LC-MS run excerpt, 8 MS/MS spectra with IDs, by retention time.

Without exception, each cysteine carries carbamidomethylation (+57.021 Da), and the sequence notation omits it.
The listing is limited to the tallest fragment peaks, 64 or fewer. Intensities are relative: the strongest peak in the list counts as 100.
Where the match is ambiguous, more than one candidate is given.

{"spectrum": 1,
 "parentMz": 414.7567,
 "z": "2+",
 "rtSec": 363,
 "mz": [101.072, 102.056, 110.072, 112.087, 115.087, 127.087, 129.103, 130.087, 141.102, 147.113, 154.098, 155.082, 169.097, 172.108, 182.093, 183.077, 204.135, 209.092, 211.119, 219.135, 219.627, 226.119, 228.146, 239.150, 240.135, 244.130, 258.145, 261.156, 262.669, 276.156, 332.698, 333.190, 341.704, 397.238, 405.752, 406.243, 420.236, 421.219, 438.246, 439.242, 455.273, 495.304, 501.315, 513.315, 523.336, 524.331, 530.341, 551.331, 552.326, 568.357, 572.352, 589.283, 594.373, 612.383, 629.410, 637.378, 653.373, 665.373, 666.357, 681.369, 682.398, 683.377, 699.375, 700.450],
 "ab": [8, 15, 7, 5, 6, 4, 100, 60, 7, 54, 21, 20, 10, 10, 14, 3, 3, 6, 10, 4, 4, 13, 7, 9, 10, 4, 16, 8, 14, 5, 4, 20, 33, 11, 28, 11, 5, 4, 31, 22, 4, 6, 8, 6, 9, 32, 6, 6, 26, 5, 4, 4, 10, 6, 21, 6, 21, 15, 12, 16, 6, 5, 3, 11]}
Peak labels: 101.07 is a1, 112.09 is immonium R-NH3, 129.10 is y1-H2O, 130.09 is y1-NH3, 147.11 is y1, 172.11 is a2, 182.09 is b2-H2O, 183.08 is b2-NH3, 219.14 is b4-H2O++, 219.63 is b4-NH3++, 244.13 is y2-NH3, 261.16 is y2, 332.70 is b6-H2O++, 333.19 is b6-NH3++, 341.70 is b6++, 405.75 is prec-H2O++, 406.24 is prec-NH3++, 438.25 is b4-NH3, 455.27 is b4, 513.32 is y4-NH3, 530.34 is y4, 551.33 is b5-NH3, 568.36 is b5, 612.38 is y5-NH3, 629.41 is y5, 665.37 is b6-NH3, 682.40 is b6, 700.45 is y6
Hits: {"QAVRINK": "confident"}
Explained intensity: 56%
Bond coverage: 6 of 6
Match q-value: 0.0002
Protein: Deoxynucleoside triphosphate triphosphohydrolase SAMHD1 (Samhd1, Q60710)
Order taken from the database: none

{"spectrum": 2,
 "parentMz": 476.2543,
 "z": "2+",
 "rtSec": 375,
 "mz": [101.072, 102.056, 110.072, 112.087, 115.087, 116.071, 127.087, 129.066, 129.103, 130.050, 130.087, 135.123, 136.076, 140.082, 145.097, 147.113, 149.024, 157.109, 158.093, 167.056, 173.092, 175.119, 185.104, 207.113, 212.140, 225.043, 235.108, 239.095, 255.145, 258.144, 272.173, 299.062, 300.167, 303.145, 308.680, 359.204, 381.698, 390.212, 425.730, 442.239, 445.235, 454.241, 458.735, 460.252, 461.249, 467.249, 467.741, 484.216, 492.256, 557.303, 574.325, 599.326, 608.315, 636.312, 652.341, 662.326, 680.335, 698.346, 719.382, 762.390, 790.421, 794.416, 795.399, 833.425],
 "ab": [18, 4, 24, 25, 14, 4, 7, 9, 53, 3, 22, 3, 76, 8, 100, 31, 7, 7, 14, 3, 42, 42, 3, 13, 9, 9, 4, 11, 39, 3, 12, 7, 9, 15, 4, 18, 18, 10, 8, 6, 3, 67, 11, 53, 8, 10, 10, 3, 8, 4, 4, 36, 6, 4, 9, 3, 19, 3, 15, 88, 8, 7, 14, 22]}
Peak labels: 112.09 is immonium R-NH3, 136.08 is immonium Y, 145.10 is a2, 157.11 is y1-H2O, 158.09 is y1-NH3, 173.09 is b2, 175.12 is y1, 207.11 is AY-CO internal, 235.11 is AY internal, 255.15 is y2-NH3, 272.17 is y2, 300.17 is y5-NH3++, 308.68 is y5++, 359.20 is y3, 381.70 is y6-NH3++, 390.21 is y6++, 425.73 is y7++, 442.24 is y4-H2O, 460.25 is y4, 467.25 is prec-H2O++, 467.74 is prec-NH3++, 492.26 is b4, 599.33 is y5-NH3, 652.34 is a6, 662.33 is b6-H2O, 680.34 is b6, 762.39 is y6-NH3, 833.43 is y7-NH3
Hits: {"TAYRTSPR": "confident"}
Explained intensity: 62%
Bond coverage: 7 of 7
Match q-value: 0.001
Protein: Gelsolin (Gsn, P13020)
Order taken from the database: none

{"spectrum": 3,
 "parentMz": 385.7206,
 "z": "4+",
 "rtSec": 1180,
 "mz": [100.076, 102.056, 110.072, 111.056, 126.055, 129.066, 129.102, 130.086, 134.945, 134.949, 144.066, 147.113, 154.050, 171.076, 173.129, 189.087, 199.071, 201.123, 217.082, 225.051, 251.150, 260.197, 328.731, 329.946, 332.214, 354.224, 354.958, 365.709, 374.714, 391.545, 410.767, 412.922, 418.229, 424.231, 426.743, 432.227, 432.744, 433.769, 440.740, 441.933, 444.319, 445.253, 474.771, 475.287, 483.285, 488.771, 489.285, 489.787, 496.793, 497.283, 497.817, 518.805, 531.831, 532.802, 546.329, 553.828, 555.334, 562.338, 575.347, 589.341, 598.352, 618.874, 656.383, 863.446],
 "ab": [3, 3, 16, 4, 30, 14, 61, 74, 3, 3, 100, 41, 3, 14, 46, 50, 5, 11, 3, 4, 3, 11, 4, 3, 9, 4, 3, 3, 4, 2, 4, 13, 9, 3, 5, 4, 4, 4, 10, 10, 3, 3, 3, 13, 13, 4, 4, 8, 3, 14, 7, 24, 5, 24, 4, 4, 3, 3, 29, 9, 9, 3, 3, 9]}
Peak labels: 102.06 is immonium E, 110.07 is immonium H, 129.10 is y1-H2O, 130.09 is y1-NH3, 147.11 is y1, 189.09 is a2, 199.07 is b2-H2O, 217.08 is b2, 260.20 is y2, 332.21 is y8+++, 412.92 is y10+++, 441.93 is y11+++, 444.32 is y4, 497.82 is y8++, 553.83 is y9-NH3++, 562.34 is y9++, 618.87 is y10++
Hits: {"DTSLETRRHLALK": "confident"}
Explained intensity: 39%
Bond coverage: 7 of 12
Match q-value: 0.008
Protein: Bifunctional purine biosynthesis protein ATIC (Atic, Q9CWJ9)
Order taken from the database: D1-T2, T6-H9, L10-A11

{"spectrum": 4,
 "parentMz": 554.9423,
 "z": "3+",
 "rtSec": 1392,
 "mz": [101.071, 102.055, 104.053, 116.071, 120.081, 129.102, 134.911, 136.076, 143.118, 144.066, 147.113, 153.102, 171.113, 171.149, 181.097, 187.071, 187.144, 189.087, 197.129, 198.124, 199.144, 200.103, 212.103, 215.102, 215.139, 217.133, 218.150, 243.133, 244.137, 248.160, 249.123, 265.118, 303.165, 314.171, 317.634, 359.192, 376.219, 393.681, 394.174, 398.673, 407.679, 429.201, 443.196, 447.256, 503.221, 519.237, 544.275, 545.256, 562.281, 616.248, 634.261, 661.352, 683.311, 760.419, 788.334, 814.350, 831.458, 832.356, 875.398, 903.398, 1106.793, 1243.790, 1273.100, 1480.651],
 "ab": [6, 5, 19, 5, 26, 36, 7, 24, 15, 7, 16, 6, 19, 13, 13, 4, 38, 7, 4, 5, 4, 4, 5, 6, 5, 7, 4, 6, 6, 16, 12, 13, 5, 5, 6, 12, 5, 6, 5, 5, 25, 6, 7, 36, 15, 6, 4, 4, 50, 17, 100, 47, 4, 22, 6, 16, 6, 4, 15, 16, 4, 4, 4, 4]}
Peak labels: 101.07 is immonium Q, 104.05 is immonium M, 116.07 is y2-NH3++, 129.10 is y1-H2O, 143.12 is AV-CO internal, 147.11 is y1, 171.11 is AV internal, 171.15 is VV-CO internal, 187.07 is DA internal, 199.14 is VV internal, 200.10 is AQ internal, 215.10 is VD internal, 248.16 is y2, 314.17 is VVD internal, 317.63 is b6++, 359.19 is y3-NH3, 376.22 is y3, 407.68 is b8-H2O++, 443.20 is b9-H2O++, 447.26 is y4, 519.24 is b5, 544.28 is y5-H2O, 545.26 is y5-NH3, 562.28 is y5, 616.25 is b6-H2O, 634.26 is b6, 661.35 is y6, 760.42 is y7, 814.35 is b8-H2O, 831.46 is y8, 832.36 is b8, 875.40 is a9, 903.40 is b9
Hits: {"MGRSSDPTAVVDAQTK": "confident"}
Explained intensity: 68%
Bond coverage: 10 of 15
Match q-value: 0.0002
Protein: Choline dehydrogenase, mitochondrial (Chdh, Q8BJ64)
Order taken from the database: M1-S5, P7-T8

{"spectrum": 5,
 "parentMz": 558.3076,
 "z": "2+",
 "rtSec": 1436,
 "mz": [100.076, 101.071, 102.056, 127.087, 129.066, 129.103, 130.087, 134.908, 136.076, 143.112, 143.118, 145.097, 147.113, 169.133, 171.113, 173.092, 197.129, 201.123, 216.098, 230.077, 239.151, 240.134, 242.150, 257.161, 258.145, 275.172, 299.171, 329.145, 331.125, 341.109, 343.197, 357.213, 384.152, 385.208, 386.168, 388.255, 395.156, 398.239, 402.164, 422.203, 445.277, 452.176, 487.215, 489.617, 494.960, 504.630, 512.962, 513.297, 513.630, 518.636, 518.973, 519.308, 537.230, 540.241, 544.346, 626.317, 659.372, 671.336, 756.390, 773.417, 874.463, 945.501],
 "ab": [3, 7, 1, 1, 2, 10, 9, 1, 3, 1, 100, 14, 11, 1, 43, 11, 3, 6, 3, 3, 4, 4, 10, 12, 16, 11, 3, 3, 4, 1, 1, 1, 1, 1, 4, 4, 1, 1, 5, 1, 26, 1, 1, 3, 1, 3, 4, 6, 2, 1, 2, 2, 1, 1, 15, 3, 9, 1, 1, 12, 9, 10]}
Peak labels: 101.07 is immonium Q, 129.10 is y1-H2O, 130.09 is y1-NH3, 143.12 is a2, 145.10 is AT-CO internal, 147.11 is y1, 171.11 is b2, 173.09 is AT internal, 216.10 is TN internal, 230.08 is ND internal, 242.15 is b3, 257.16 is y2-H2O, 258.15 is y2-NH3, 275.17 is y2, 299.17 is GIQ internal, 329.15 is NDV internal, 331.13 is TND internal, 343.20 is b4, 385.21 is DVGI internal, 386.17 is NDVG internal, 388.26 is y3, 398.24 is VGIQ internal, 402.16 is ATND internal, 445.28 is y4, 544.35 is y5, 659.37 is y6, 671.34 is b7, 756.39 is y7-NH3, 773.42 is y7, 874.46 is y8, 945.50 is y9
Hits: {"GIATNDVGIQK": "confident"}
Explained intensity: 84%
Bond coverage: 9 of 10
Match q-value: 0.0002
Protein: Electron transfer flavoprotein-ubiquinone oxidoreductase, mitochondrial (Etfdh, Q921G7)
Order taken from the database: G1-I2

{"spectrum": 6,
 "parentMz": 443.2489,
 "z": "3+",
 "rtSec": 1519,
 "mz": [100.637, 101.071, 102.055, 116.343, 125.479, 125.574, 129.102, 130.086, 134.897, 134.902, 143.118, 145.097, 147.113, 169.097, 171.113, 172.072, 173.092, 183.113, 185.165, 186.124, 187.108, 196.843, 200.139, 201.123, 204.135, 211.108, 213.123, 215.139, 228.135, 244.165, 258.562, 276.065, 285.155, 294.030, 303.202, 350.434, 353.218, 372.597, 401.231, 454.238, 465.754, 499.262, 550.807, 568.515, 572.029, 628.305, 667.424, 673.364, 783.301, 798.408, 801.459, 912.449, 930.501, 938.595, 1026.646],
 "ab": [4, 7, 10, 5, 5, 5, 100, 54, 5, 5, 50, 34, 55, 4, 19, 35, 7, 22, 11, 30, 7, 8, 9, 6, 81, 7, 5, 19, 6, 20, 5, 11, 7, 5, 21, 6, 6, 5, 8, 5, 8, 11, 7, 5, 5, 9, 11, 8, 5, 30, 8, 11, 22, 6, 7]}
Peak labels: 102.06 is immonium E, 129.10 is y1-H2O, 130.09 is y1-NH3, 147.11 is y1, 186.12 is y2-H2O, 187.11 is y2-NH3, 200.14 is a2, 204.14 is y2, 211.11 is b2-NH3, 228.14 is b2, 285.16 is b3, 303.20 is y3, 401.23 is y7++, 465.75 is y8++, 499.26 is ENRV internal, 550.81 is y10++, 801.46 is y7, 930.50 is y8
Hits: {"INGLENRVEVGK": "confident"}
Explained intensity: 52%
Bond coverage: 7 of 11
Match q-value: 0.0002
Protein: Filamin-B (Flnb, Q80X90)
Order taken from the database: I1-N2, N6-E9

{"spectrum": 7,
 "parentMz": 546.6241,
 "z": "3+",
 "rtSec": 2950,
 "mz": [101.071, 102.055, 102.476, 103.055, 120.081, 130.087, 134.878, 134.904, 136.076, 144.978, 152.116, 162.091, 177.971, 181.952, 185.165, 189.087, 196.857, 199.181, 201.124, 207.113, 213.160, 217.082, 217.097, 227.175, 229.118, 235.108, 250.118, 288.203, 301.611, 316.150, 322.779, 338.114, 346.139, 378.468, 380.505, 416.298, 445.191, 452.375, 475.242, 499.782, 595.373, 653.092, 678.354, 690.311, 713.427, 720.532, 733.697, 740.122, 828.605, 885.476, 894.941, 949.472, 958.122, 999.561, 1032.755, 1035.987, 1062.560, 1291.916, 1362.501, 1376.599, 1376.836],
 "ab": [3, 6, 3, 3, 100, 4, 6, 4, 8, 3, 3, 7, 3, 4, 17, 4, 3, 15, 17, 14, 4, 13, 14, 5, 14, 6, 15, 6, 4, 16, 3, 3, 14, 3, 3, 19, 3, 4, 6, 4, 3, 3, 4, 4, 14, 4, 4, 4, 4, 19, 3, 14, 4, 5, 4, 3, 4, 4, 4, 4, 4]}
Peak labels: 102.06 is immonium E, 120.08 is immonium F, 130.09 is y1-NH3, 207.11 is a2, 217.10 is b2-H2O, 235.11 is b2, 316.15 is SEV internal, 346.14 is b3-H2O, 416.30 is y3, 475.24 is y8++, 678.35 is y5, 713.43 is y6-CH4SO, 885.48 is y8-CH4SO, 949.47 is y8, 1062.56 is y9
Hits: {"FSEVILGDVM(ox)DIRK": "probable"}
Explained intensity: 51%
Bond coverage: 5 of 13
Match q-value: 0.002
Protein: Potassium-transporting ATPase alpha chain 2 (Atp12a, Q9Z1W8)
Order taken from the database: F1-S2, E3-I5, G7-V9, M10-D11, I12-K14

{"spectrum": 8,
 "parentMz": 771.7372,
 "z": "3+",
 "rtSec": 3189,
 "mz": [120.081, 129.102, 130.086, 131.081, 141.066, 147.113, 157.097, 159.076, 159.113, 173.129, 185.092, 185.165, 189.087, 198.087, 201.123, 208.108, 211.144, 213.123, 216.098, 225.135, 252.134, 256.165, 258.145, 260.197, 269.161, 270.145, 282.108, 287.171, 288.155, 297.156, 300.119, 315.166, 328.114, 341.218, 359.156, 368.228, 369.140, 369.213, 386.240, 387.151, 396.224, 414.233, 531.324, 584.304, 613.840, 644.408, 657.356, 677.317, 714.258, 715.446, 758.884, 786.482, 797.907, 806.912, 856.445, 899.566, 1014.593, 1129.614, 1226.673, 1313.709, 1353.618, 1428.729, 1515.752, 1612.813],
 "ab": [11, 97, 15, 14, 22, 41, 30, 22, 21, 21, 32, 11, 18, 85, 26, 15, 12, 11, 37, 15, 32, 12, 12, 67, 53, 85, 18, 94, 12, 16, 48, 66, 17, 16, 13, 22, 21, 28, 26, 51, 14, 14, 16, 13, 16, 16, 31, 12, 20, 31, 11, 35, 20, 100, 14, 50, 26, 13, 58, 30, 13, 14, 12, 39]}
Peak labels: 129.10 is y1-H2O, 130.09 is y1-NH3, 131.08 is a2, 141.07 is b2-H2O, 147.11 is y1, 157.10 is GV internal, 159.08 is b2, 173.13 is VT-CO internal, 185.09 is PS internal, 189.09 is TS internal, 198.09 is b3-H2O, 201.12 is VT internal, 216.10 is b3, 256.17 is GVV internal, 258.15 is TGV internal, 260.20 is y2, 270.15 is VTS-H2O internal, 282.11 is PSD-H2O internal, 287.17 is a4, 288.16 is VTS internal, 297.16 is b4-H2O, 300.12 is PSD internal, 315.17 is b4, 328.11 is PDD internal, 386.24 is a5, 387.15 is PSDS internal, 396.22 is b5-H2O, 414.23 is b5, 531.32 is y4, 584.30 is b7-H2O, 613.84 is y11++, 644.41 is y5, 657.36 is y12++, 715.45 is y6, 786.48 is y7, 797.91 is y15-H2O++, 806.91 is y15++, 856.45 is y16++, 899.57 is y8, 1014.59 is y9, 1129.61 is y10, 1226.67 is y11, 1313.71 is y12, 1428.73 is y13, 1515.75 is y14, 1612.81 is y15
Hits: {"GTGVVTSVPSDSPDDLAALRDLK": "confident"}
Explained intensity: 82%
Bond coverage: 19 of 22
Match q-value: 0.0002
Protein: Leucine--tRNA ligase, cytoplasmic (Lars1, Q8BMJ2)
Order taken from the database: G1-T2, T6-S7, R20-D21

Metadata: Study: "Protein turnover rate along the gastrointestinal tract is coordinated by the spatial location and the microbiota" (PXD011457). The specimen is from Mus musculus. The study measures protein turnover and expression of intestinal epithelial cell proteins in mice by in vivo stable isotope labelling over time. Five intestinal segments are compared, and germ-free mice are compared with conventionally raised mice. Proteins were digested with trypsin. The spectra were recorded with HCD fragmentation.